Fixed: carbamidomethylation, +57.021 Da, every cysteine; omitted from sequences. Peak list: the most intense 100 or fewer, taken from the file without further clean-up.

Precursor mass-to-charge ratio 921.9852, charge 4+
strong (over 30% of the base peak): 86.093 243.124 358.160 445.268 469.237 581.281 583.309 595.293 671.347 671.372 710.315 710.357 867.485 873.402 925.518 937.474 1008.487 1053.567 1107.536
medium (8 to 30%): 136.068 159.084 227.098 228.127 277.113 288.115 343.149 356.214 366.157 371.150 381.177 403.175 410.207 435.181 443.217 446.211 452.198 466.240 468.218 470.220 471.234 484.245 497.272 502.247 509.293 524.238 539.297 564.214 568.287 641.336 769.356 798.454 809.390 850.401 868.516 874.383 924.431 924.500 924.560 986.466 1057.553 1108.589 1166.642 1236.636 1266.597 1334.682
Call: ATDLSIQPPSADLEVQAVQVDVELLEGPVPEGAGLK
Certainty: toss-up, 60%
Other possibilities: nothing close
Peaks accounted for:
y5+: 445.268
y7+: 671.372
y9+: 867.485
y10+: 924.500
y11+: 1053.567
y12+: 1166.642
b3+: 288.115
y24-NH3++: 1236.636
b5-H2O+: 470.220
b6-H2O+: 583.309
b8-NH3+: 809.390

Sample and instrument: The analysed material came from Homo sapiens. Proteins were cut into peptides with trypsin. The instrument in this experiment was TripleTOF 5600.